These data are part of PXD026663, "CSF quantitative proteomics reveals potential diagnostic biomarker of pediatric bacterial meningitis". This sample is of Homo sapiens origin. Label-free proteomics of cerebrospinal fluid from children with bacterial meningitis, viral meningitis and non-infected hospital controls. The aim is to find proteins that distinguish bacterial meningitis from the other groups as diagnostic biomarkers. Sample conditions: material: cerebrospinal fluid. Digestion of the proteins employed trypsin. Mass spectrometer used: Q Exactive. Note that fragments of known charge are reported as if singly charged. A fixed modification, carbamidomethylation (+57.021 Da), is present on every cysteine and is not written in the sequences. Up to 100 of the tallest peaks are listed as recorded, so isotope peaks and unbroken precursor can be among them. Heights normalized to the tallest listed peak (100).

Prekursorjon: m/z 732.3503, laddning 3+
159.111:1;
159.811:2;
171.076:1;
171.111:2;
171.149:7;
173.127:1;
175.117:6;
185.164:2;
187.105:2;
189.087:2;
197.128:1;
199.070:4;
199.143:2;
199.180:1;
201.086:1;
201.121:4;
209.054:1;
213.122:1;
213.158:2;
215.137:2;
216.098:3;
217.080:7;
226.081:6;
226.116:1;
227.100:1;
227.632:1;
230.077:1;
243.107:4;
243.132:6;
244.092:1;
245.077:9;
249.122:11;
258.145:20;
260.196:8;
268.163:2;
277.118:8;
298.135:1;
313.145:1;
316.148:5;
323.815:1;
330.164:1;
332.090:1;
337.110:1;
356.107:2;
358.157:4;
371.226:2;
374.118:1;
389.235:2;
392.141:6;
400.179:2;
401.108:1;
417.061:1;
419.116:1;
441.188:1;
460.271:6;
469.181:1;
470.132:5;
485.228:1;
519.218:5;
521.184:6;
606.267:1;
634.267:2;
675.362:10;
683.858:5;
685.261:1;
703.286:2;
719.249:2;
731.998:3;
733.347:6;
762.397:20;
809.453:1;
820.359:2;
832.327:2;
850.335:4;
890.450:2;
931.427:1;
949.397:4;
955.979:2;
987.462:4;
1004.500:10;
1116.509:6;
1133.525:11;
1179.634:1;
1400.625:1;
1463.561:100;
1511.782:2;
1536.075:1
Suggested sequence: FEDELSEVLENQSSQAELK 0.99
Mods: none
Formula: C93H147N23O38
Backbone bonds with an ion: 14 of 18
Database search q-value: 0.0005
Organism: Homo sapiens
Neutral mass: 2194.029 Da
Termini: one end was not made by the enzyme
Ion assignments: 249.122 -> a2; 260.196 -> y2; 277.118 -> b2; 298.135 -> int(SEV-H2O); 316.148 -> int(SEV); 330.164 -> int(ELS); 356.107 -> int(EDE-H2O); 358.157 -> int(DEL); 371.226 -> y3-H2O; 374.118 -> int(EDE); 389.235 -> y3; 392.141 -> b3; 460.271 -> y4; 485.228 -> int(LENQ); 521.184 -> b4; 634.267 -> b5; 675.362 -> y6; 703.286 -> b6-H2O; 762.397 -> y7; 832.327 -> b7-H2O; 850.335 -> b7; 890.450 -> y8; 949.397 -> b8; 987.462 -> y9-NH3; 1004.500 -> y9; 1116.509 -> y10-NH3; 1133.525 -> y10